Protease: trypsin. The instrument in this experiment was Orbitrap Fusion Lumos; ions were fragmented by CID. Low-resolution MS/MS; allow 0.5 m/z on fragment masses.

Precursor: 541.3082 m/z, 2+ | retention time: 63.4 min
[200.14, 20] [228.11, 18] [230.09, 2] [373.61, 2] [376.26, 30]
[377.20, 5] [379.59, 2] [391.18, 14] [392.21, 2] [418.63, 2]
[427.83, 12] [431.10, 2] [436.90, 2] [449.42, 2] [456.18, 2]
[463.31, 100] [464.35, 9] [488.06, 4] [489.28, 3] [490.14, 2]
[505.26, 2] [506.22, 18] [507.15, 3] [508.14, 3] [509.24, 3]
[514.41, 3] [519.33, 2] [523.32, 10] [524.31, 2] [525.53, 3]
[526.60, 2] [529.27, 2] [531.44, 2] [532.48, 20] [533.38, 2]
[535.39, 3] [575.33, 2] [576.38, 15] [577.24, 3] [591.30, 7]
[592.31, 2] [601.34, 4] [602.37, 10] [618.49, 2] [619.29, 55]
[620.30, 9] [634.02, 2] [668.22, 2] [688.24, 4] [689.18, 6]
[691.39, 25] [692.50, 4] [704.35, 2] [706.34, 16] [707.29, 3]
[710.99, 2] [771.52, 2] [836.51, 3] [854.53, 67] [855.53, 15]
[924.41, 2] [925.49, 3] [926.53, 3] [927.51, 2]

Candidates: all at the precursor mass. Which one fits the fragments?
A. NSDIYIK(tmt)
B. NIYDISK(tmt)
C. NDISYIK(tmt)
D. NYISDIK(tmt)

B
Matches (b and y ions) = 3 for A, 11 for B, 4 for C and 5 for D.

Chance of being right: 98%
Matched peaks: 376.26: y(1), 463.31: y(2), 576.38: y(3), 691.39: y(4), 854.53: y(5), 427.83: y(5)++, 228.11: b(2), 391.18: b(3), 506.22: b(4), 619.29: b(5), 706.34: b(6), 836.51: y(5)-H2O, 601.34: b(5)-H2O, 688.24: b(6)-H2O, 200.14: a(2), 591.30: a(5), 532.48: precursor-H2O++, 377.20: y(1) isotope, 392.21: b(3) isotope, 464.35: y(2) isotope, 507.15: b(4) isotope, 577.24: y(3) isotope, 620.30: b(5) isotope, 692.50: y(4) isotope, 707.29: b(6) isotope, 855.53: y(5) isotope